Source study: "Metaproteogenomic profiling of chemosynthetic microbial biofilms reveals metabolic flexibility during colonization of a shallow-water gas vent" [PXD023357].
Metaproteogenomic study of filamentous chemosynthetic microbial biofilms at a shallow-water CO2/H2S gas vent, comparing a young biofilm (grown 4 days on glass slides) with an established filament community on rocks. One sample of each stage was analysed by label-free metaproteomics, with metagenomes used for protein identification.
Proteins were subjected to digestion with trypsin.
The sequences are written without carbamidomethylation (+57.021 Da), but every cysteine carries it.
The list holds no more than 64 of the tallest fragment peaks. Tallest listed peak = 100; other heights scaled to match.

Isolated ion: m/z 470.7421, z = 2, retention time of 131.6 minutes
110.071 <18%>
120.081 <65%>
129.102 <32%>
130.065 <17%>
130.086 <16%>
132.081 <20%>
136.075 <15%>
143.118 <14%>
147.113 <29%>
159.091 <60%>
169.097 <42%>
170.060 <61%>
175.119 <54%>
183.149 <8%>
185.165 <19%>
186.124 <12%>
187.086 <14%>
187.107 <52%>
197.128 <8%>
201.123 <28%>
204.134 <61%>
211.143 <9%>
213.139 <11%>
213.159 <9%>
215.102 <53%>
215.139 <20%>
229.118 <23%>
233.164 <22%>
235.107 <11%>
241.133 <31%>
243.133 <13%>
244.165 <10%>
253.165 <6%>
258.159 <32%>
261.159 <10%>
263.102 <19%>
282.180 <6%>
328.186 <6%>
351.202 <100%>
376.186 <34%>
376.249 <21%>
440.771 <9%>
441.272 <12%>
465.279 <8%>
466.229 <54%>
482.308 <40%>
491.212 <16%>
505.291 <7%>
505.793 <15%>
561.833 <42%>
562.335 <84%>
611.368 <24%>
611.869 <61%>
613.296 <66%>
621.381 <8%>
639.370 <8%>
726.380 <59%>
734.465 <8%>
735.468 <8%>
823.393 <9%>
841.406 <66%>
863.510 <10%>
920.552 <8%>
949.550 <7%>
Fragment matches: 120.081 imm(F), 129.102 y(1)-H2O+, 130.086 y(1)-NH3+, 147.113 y(1)+, 186.124 y(2)-H2O+, 187.107 a(2)+, 204.134 y(2)+, 215.102 b(2)+, 328.186 b(3)+, 351.202 y(3)+, 376.186 int N(+0.98)LF, 466.229 y(4)+, 491.212 int N(+0.98)LFD, 613.296 y(5)+, 726.380 y(6)+, 823.393 y(7)-H2O+, 841.406 y(7)+
Peptide matches:
1. VN(+0.98)LFDFGK [0.65]
2. VDVEFFGK [0.30]
Observed mass: 939.470 Da